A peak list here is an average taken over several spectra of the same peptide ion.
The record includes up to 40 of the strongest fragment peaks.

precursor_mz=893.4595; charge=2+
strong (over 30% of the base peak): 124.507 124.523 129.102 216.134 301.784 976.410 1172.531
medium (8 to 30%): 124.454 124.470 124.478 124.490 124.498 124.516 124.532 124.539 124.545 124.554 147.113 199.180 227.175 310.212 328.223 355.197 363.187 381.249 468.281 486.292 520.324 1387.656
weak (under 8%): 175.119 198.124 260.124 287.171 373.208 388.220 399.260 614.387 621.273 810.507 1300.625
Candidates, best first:
  LLTASKPVPEEEESEK (99%)
Modified residues: none; Molecular formula: C77H128N18O30; Backbone bonds with an ion: 9 of 15; Source protein: Probable inner membrane protein Smp (ytjB, P0AGC7); Position in protein: 197-212; Organism: Escherichia coli; Residues the ladder does not order: P7-V8, P9-E11, S14-E15
Peak labels: 129.102 = y1-H2O; 147.113 = y1; 198.124 = internal-SK-H2O; 199.180 = a2; 216.134 = internal-SK; 227.175 = b2; 260.124 = internal-TAS; 287.171 = internal-ASK; 310.212 = b3-H2O; 328.223 = b3; 363.187 = y3; 373.208 = internal-LTAS; 381.249 = b4-H2O; 388.220 = internal-TASK; 399.260 = b4; 468.281 = b5-H2O; 486.292 = b5; 614.387 = b6; 621.273 = y5; 810.507 = b8; 976.410 = y8; 1172.531 = y10; 1300.625 = y11; 1387.656 = y12

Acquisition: The sample was prepared from Escherichia coli. Fragmentation: HCD.